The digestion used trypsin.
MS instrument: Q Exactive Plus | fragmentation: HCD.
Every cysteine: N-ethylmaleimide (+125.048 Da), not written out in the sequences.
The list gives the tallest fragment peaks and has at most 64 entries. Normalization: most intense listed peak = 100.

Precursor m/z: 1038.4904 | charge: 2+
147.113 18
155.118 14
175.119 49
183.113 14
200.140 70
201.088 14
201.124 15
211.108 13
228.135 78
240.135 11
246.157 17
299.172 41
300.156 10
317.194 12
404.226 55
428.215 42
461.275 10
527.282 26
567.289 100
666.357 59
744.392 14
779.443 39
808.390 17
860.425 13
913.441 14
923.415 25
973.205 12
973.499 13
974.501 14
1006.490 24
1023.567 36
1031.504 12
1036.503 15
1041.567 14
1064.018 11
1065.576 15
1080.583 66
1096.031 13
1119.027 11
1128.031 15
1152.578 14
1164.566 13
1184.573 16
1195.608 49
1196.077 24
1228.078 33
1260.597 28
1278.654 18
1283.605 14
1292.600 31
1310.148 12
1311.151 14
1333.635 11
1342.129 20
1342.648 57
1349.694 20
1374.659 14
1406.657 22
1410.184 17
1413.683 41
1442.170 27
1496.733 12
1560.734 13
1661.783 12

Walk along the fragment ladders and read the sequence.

The precursor has m/z 1038.4904 and charge 2+, which gives a neutral mass of 2074.966 Da.

y series, reading in from the C-terminus, initial value water plus a proton (19.018):
y1 175.119: +156.101 = R
y2 246.157: +71.038 = A
y3 317.194: +71.037 = A
y4 404.226: +87.032 = S
y5 567.289: +163.063 = Y
y6 666.357: +99.068 = V
y7 779.443: +113.086 = L/I
y9 1023.567: +244.124 = tentatively F + P, or L/I + M, order unknown
y10 1080.583: +57.016 = G
y11 1195.608: +115.025 = D
y12 1342.648: +147.040 = M(+15.99)
y13 1413.683: +71.035 = A
y14 1560.734: +147.051 = M(+15.99)
y15 1661.783: +101.049 = T
Last y -> MH+ (whole peptide): 414.19 = an unassigned stretch

Sequence with mass gaps: (414.19 Da)TM(+15.99)AM(+15.99)DG(244.124 Da)LVYSAAR. Read L as L or I.

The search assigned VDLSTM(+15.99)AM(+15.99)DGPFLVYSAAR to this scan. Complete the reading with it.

- VDLS: calculated 414.211, observed 414.19
- PF: calculated 244.121, observed 244.124
Calculated mass 2074.970 Da; observed 2074.966 Da.

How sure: secure, 99%
Annotation: y5+ at 567.289 | y10+ at 1080.583 | y6+ at 666.357 | y12+ at 1342.648 | y4+ at 404.226 | y1+ at 175.119 | y11+ at 1195.608 | y13+ at 1413.683 | y7+ at 779.443 | y9+ at 1023.567 | precursor-CH4SO++ at 1006.490 | y13-CH4SO+ at 1349.694 | y12-CH4SO+ at 1278.654 | y2+ at 246.157 | y14+ at 1560.734 | y3+ at 317.194 | y15+ at 1661.783